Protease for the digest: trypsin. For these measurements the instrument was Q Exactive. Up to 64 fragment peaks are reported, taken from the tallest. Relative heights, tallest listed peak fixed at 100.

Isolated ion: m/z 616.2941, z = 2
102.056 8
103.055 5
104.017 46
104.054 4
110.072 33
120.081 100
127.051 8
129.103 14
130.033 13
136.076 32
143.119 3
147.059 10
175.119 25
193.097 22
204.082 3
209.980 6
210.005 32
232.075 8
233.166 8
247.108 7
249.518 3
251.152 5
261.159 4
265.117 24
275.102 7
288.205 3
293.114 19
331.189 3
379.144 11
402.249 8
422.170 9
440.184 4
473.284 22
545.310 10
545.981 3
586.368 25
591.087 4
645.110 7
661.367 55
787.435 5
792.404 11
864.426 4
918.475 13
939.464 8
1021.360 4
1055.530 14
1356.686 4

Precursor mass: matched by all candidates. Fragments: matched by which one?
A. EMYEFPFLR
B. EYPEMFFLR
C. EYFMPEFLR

C (EYFMPEFLR). b and y ions matched to peaks: 2 for A, 4 for B and 8 for C.

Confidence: 0.99
Matched peaks: a1 (102.056) | imm. M (104.054) | imm. F (120.081) | imm. Y (136.076) | y1 (175.119) | int FL-28 (233.166) | int FL (261.159) | a2 (265.117) | b2-18 (275.102) | y2 (288.205) | b2 (293.114) | y5^2 (331.189) | b3-18 (422.170) | b3 (440.184) | y5 (661.367) | y6 (792.404) | y7 (939.464)